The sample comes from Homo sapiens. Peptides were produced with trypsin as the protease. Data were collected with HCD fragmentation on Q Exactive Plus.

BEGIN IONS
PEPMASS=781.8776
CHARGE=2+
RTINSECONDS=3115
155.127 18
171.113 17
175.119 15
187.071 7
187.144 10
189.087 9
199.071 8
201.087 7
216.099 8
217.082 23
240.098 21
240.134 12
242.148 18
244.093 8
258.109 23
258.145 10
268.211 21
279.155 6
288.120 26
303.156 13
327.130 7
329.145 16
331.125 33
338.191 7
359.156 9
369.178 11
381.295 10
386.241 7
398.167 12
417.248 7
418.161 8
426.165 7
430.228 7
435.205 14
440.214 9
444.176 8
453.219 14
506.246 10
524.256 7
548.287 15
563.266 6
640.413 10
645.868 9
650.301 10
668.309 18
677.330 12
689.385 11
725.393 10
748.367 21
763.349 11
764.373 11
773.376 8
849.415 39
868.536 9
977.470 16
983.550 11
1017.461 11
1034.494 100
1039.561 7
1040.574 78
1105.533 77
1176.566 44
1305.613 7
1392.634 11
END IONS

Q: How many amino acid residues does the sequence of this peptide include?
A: 15 residues.

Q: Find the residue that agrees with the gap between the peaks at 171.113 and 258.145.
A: The gap amounts to 87.032; the matching residue is serine (S) at residue mass 87.032.

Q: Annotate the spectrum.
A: 171.113 (b2+) | 175.119 (y1+) | 189.087 (internal SE-CO) | 199.071 (internal SE-H2O) | 201.087 (internal EA) | 217.082 (internal SE) | 240.134 (b3-H2O+) | 258.145 (b3+) | 288.120 (internal SEA) | 329.145 (internal EAAG) | 359.156 (internal SEAA) | 369.178 (b4-H2O+) | 417.248 (y3+) | 440.214 (b5-H2O+) | 548.287 (y4+) | 677.330 (y5+) | 748.367 (y6+) | 849.415 (y7+) | 977.470 (y8+) | 1017.461 (y9-NH3+) | 1034.494 (y9+) | 1105.533 (y10+) | 1176.566 (y11+) | 1305.613 (y12+) | 1392.634 (y13+)

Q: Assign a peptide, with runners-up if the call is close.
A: GLSEAAGQTAQ[+0.9840]MLER
Reliability: 0.99

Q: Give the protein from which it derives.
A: Chromosome-associated kinesin KIF4A (KIF4A, O95239), residues 405 to 419.

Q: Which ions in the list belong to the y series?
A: y1, y3, y4, y5, y6, y7, y8, y9, y10, y11, y12 and y13.